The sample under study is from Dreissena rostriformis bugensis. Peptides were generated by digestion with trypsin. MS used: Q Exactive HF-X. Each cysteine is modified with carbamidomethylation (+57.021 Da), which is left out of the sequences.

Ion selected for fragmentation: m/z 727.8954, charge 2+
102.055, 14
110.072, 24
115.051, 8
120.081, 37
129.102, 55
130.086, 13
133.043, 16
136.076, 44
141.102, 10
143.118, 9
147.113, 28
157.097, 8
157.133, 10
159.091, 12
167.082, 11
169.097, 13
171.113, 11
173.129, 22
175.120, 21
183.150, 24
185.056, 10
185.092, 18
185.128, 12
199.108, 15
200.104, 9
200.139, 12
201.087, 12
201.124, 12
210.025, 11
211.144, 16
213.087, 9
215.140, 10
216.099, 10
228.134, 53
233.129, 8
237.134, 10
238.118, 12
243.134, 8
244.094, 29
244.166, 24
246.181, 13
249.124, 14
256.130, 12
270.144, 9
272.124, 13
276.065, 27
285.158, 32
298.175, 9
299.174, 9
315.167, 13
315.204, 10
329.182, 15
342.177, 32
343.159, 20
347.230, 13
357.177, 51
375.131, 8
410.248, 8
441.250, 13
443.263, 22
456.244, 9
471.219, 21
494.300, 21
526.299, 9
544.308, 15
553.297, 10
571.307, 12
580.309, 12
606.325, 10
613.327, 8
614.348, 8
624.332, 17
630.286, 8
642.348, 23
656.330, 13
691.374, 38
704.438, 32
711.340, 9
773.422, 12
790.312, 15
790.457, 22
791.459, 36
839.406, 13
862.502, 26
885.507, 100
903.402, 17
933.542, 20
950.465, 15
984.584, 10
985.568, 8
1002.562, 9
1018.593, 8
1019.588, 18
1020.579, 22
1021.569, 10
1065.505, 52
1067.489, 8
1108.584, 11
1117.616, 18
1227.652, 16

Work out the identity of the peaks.
102.055 -> E immonium, 115.051 -> b1, 129.102 -> y1-H2O, 130.086 -> y1-NH3, 147.113 -> y1, 200.139 -> a2, 228.134 -> b2, 244.094 -> internal-GGE, 244.166 -> y2, 270.144 -> internal-PAT, 285.158 -> b3, 298.175 -> y3-NH3, 315.204 -> y3, 342.177 -> b4, 357.177 -> internal-IGGE, 443.263 -> y9 2+, 471.219 -> b5, 571.307 -> internal-PATSTL, 885.507 -> y9, 984.584 -> y10, 1227.652 -> y13

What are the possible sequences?
[+43.0058]-AIGGEVPATSTLAPK
Reliability: 0.85

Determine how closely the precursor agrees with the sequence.
Calculation gives m/z 727.8961, hence an error of -1.0 ppm.

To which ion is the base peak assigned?
m/z 885.507, ion y9, the last 9 residues (PATSTLAPK), charge 1+.

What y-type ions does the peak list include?
y1, y2, y3, y9, y10 and y13.

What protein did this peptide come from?
Large ribosomal subunit protein uL11 (DPMN_014329, A0A9D4N733, Dreissena polymorpha), residues 17 to 31.